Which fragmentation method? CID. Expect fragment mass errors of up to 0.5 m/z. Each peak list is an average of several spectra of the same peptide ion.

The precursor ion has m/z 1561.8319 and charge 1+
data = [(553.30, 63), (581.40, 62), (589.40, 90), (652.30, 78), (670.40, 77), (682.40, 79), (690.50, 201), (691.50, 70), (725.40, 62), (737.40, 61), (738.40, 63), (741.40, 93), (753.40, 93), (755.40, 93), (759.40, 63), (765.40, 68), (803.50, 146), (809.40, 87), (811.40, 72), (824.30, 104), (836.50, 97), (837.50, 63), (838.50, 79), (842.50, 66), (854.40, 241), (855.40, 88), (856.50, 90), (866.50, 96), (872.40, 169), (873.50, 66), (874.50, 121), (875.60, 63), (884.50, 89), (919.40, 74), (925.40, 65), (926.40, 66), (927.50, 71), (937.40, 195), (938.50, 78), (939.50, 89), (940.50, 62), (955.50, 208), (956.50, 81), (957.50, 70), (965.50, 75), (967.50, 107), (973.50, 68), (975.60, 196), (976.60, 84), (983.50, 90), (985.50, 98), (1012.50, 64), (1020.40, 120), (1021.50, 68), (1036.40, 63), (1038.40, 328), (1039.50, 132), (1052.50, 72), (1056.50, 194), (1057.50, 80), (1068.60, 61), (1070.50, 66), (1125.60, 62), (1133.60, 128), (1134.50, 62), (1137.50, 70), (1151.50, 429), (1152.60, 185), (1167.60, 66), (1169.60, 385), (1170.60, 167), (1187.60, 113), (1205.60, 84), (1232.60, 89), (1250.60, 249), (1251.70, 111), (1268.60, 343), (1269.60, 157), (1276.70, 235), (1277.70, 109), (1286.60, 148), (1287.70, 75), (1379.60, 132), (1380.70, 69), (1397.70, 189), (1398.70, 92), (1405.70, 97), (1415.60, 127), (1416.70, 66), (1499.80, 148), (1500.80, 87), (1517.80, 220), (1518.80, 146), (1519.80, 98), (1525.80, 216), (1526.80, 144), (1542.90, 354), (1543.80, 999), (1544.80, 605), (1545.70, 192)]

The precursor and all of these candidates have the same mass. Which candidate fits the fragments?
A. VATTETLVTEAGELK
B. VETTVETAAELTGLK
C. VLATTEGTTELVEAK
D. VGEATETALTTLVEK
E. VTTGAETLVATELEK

Best fit: D
Matched b and y ions by option: 1 for A, 2 for B, 2 for C, 14 for D and 4 for E.

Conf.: very strong, 99%
Ion assignments: 589.40 = y5, 690.50 = y6, 803.50 = y7, 874.50 = y8, 975.60 = y9, 1205.60 = y11, 1276.70 = y12, 1405.70 = y13, 872.40 = b9, 1187.60 = b12, 1286.60 = b13, 856.50 = y8-H2O, 741.40 = b8-H2O, 854.40 = b9-H2O, 955.50 = b10-H2O, 1056.50 = b11-H2O, 1169.60 = b12-H2O, 1268.60 = b13-H2O, 1397.70 = b14-H2O, 1543.80 = precursor-H2O, 691.50 = y6 iso1, 855.40 = b9-H2O iso1, 873.50 = b9 iso1, 875.60 = y8 iso1, 956.50 = b10-H2O iso1, 976.60 = y9 iso1, 1057.50 = b11-H2O iso1, 1170.60 = b12-H2O iso1, 1269.60 = b13-H2O iso1, 1277.70 = y12 iso1, 1287.70 = b13 iso1, 1398.70 = b14-H2O iso1